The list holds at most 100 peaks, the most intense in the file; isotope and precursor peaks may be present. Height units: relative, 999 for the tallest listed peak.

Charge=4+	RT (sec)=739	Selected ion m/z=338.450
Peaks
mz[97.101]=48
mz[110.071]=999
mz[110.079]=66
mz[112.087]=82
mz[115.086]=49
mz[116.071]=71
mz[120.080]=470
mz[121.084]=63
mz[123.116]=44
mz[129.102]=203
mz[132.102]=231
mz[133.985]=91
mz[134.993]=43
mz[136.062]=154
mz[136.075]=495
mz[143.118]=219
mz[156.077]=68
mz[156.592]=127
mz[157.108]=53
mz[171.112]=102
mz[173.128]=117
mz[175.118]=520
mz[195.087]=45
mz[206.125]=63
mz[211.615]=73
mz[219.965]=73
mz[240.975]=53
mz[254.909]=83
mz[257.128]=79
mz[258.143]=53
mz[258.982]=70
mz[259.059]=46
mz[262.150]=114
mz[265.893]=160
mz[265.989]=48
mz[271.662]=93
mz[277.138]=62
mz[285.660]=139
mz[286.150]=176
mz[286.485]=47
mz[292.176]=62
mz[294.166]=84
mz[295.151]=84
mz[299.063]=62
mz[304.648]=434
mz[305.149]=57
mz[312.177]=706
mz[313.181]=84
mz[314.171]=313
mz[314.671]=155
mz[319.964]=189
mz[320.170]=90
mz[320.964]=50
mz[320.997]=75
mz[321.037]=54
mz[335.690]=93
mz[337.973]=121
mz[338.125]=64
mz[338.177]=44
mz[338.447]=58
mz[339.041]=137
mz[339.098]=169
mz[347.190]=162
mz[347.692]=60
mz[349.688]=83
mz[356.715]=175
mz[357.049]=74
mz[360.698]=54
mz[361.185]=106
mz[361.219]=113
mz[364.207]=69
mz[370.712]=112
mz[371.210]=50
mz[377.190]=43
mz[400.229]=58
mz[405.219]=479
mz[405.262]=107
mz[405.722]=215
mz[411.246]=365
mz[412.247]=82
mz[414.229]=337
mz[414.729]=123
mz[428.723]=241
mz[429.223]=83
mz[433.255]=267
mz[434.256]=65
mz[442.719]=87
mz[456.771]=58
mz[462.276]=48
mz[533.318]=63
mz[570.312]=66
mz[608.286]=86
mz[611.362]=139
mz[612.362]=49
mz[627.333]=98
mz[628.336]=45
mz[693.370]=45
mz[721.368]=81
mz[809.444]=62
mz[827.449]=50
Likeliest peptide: RYLHGLSIVHR (prob. 99%)
PTMs: none | Elemental formula: C61H99N21O14 | Intensity explained: 53% | Backbone bonds with an ion: 9 of 10 | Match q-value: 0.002 | Order taken from the database: R1-Y2
Interpreted peaks:
110.071,immonium H
112.087,immonium R-NH3
136.075,immonium Y
143.118,GL-CO internal
156.592,y2++
157.108,y1-H2O
171.112,GL internal
175.118,y1
195.087,HG internal
206.125,y3++
258.143,GLS internal
285.660,b4++
292.176,a2
294.166,y2-H2O
295.151,y2-NH3
312.177,y2
313.181,y2 13C
314.171,b5++
314.671,b5++ 13C
320.170,b2
338.447,p++++
370.712,b6++
405.219,b7-H2O++
405.262,a3
405.722,b7-H2O++ 13C
411.246,y3
412.247,y3 13C
414.229,b7++
414.729,b7++ 13C
433.255,b3
434.256,b3 13C
570.312,b4
611.362,y5
612.362,y5 13C
627.333,b5
628.336,b5 13C
809.444,b7-H2O
827.449,b7

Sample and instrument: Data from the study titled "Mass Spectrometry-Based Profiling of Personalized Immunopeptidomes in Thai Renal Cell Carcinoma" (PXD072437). The sample was obtained from Homo sapiens. Experimental condition: material: kidney tumour tissue; clinical group: renal cell carcinoma; extract: HLA class I immunopeptides (W6/32 immunoprecipitation); fraction: 2. Data were acquired on peptides that had not been treated with a protease. Instrument for these spectra: Q Exactive HF.